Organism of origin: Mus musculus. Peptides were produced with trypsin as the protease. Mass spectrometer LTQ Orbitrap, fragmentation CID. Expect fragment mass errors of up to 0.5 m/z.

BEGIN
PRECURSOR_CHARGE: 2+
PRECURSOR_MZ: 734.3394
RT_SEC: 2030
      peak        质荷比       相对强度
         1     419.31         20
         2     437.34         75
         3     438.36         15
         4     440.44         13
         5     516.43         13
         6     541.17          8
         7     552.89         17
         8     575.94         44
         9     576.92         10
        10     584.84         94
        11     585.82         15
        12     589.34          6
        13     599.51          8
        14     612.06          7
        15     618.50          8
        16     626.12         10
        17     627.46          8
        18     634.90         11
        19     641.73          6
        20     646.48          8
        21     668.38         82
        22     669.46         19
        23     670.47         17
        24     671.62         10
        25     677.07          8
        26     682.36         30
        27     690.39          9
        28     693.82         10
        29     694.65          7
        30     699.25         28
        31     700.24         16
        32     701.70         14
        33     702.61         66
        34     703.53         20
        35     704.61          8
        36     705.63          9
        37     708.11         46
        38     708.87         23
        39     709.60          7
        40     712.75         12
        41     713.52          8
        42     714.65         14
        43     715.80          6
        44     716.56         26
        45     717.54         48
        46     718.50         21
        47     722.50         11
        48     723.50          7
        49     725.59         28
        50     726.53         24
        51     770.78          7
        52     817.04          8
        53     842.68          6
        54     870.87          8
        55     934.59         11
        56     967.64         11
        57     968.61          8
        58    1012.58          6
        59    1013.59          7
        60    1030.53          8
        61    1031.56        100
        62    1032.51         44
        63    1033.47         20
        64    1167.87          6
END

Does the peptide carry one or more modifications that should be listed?
Yes. Mods: oxidation on M8.

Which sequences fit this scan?
WLHPSDPM(ox)PTDR
Confidence: strong

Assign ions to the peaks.
1031.56: y9, 584.84: y10++, 437.34: b3, 1032.51: y9 isotope, 725.59: precursor-H2O++, 419.31: b3-H2O, 438.36: b3 isotope, 516.43: y9++ or b4-H2O, 934.59: y8, 1013.59: y9-H2O

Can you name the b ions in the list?
b3.

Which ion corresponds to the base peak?
The m/z 1031.56 peak is y9, meaning the last 9 residues (PSDPMPTDR), charge 1+.

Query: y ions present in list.
y8, y9 and y10.